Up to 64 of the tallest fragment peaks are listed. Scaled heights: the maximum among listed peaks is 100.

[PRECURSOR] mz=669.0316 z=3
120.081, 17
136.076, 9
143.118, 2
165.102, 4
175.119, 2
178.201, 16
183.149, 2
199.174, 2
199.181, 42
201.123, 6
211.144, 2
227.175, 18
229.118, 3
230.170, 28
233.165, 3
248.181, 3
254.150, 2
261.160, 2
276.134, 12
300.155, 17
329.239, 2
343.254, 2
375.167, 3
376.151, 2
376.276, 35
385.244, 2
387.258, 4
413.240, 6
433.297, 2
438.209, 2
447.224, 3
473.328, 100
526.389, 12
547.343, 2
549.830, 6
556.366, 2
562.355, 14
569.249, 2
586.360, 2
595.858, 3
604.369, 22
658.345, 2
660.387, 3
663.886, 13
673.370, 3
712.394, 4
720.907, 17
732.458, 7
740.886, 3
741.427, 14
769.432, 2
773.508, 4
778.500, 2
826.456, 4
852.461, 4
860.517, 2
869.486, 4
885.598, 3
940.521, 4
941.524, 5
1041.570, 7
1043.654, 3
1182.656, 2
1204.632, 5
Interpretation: IIADIFQYTAQHMPK[+229.1629]
Match probability: 0.99
PTMs: a TMT 6/10/11-plex tag on K15
Molecular formula: C90[13C]4H146N21[15N]O24S
Precursor mass error: +1.2 ppm
Matched intensity: 69%
Bond coverage: 10 of 14
Organism: Mus musculus
Stretches of unproven order: A3-D4, I5-Q7
Assigned peaks:
immonium F	120.081
immonium Y	136.076
a2	199.181
internal-DI-CO	201.123
b2	227.175
internal-DI	229.118
tag ion	230.170
internal-IF-CO	233.165
internal-IF	261.160
internal-FQ	276.134
internal-IAD	300.155
y1	376.276
a4	385.244
b4	413.240
internal-TAQH	438.209
internal-ADIF	447.224
y2	473.328
y3-H2O	586.360
y3	604.369
y4	741.427
y5-NH3	852.461
y5	869.486
y6	940.521
y6 isotope	941.524
y7	1041.570
y8	1204.632

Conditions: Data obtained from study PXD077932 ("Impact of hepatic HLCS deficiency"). Taxon: Mus musculus. Sample conditions: run type: fraction series; material: liver; genotype: Hlcs floxed; time: 24 h fasted; tmt mix: eGFP-injected control and iCre-injected Hlcs liver knockout; fraction: 12. The protease used was trypsin. How were the spectra acquired? On Orbitrap Fusion Lumos, using HCD.